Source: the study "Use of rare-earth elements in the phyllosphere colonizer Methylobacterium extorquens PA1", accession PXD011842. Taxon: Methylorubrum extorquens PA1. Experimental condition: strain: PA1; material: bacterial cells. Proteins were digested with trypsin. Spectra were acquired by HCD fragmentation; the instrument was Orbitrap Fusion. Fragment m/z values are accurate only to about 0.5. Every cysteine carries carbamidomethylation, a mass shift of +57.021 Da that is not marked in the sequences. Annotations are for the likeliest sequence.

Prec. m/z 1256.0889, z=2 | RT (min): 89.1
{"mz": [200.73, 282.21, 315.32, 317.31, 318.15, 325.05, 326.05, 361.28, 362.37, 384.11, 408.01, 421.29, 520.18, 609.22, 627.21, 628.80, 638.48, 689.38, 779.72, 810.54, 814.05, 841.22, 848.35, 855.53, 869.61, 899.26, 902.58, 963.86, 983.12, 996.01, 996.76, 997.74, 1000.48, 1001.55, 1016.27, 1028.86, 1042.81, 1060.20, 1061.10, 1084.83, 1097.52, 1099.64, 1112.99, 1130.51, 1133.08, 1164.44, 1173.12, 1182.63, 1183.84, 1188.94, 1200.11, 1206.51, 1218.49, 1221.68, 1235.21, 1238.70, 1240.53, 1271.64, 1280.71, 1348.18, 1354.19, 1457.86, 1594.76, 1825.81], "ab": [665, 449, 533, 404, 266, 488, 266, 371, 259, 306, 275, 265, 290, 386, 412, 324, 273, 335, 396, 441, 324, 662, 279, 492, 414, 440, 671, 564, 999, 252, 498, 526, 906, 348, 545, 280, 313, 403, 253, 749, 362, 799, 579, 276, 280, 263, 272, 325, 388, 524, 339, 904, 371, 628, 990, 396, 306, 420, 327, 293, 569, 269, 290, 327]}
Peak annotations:
y_9 1000.48
y_10 1099.64
b_3-H2O 282.21
y_12 1271.64
y_3 361.28
y_9 M+1 1001.55
y_19++ 1042.81
b_11 1240.53
y_6 638.48
y_13 1457.86
Rank 1: LSVQPVTEAEWATVCAMGGYGER (very likely)
Elemental formula: C108H167N29O36S2 | Calculated monoisotopic mass: 2510.1570 Da | Precursor error: +2.5 ppm | Intensity explained: 16% | Precursor neutral mass: 2510.163 Da